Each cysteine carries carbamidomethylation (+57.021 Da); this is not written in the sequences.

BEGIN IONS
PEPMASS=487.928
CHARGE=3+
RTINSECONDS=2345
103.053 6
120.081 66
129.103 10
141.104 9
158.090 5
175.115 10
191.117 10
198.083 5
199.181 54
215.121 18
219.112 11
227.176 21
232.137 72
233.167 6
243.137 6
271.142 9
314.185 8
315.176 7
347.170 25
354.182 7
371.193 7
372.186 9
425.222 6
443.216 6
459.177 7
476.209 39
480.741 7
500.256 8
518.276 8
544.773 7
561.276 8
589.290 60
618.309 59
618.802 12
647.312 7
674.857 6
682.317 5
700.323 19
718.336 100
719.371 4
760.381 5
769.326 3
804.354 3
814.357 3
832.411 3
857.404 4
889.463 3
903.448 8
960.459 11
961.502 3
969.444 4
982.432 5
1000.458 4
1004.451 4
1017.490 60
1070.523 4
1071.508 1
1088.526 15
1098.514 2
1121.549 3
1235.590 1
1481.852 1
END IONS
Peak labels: 175.115 y1 | 618.309 y5 | 960.459 y8 | 480.741 y8++ | 1017.490 y9 | 1088.526 y10 | 544.773 y10++ | 1235.590 y11 | 674.857 y12++ | 227.176 b2 | 158.090 y1-NH3 | 1000.458 y9-NH3 | 500.256 y9-H2O++ | 1070.523 y10-H2O | 1071.508 y10-NH3 | 199.181 a2 | 120.081 imm. F
Sequences that fit: {"IIFAGDLNSLNER": 0.70}
Precursor neutral mass: 1460.762 Da

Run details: Origin (species): Arabidopsis thaliana. The proteins were cleaved with trypsin. The mass spectrometer used for acquisition was TripleTOF 5600.